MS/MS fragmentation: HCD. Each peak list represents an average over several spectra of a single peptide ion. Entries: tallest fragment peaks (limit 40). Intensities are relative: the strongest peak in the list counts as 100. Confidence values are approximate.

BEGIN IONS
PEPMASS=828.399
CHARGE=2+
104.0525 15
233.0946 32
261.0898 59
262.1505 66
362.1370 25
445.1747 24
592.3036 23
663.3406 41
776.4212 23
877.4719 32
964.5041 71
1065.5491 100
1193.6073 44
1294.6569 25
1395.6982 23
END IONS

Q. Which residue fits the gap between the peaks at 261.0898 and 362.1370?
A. That is a gap of 101.0472, so it matches threonine (T) (residue mass 101.0477).

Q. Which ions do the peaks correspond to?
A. y10 at 1065.5491, y9 at 964.5041, y2 at 262.1505, b2 at 261.0898, y11 at 1193.6073, y6 at 663.3406, y8 at 877.4719, a2 at 233.0946, b3 at 362.1370, y12 at 1294.6569, b4-H2O at 445.1747, y7 at 776.4212, y13 at 1395.6982, y5 at 592.3036, imm. M at 104.0525

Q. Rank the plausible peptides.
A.
- METTQTSTIASKDSR	high

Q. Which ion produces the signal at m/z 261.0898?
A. The signal at m/z 261.0898 is annotated b2: the first 2 residues (ME), charge 1+.

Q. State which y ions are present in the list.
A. y2, y5, y6, y7, y8, y9, y10, y11, y12 and y13.

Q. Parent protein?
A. Serine transporter SdaC (sdaC, P0AAD6), residues 1 to 15.